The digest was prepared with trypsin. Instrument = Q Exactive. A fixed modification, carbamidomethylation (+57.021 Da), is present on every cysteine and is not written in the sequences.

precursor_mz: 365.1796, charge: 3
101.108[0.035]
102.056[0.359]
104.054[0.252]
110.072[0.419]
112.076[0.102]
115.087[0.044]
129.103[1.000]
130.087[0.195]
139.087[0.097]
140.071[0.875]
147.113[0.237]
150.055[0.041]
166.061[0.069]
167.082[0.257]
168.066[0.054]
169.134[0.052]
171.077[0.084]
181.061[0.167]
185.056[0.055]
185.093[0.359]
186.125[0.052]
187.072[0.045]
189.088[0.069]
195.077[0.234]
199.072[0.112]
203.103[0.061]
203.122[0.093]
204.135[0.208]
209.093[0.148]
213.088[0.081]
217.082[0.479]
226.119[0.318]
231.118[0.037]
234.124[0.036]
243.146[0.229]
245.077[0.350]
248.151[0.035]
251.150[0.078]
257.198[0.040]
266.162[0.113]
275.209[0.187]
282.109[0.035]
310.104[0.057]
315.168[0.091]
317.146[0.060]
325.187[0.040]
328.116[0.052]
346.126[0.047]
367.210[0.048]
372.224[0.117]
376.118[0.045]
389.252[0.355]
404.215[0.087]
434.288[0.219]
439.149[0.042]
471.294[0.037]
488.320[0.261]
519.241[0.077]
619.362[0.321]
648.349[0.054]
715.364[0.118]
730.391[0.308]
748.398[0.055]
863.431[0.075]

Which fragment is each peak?
147.11  y1
275.21  y2
389.25  y3
488.32  y4
619.36  y5
748.40  y6
863.43  y7
346.13  b3
129.10  y1-H2O
130.09  y1-NH3
257.20  y2-H2O
372.22  y3-NH3
471.29  y4-NH3
730.39  y6-H2O
213.09  b2-H2O
328.12  b3-H2O
102.06  a1
203.10  a2
376.12  internal DEM
101.11  imm. K
104.05  imm. M

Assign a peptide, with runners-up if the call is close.
ETDEMVNKK, 99%

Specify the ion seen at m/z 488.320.
At m/z 488.320 the ion is y4, which denotes the last 4 residues (VNKK), charge 1+.

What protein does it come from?
Triosephosphate isomerase (tpiA, A0A0B7GU76, Treponema phagedenis), residues 103 to 111.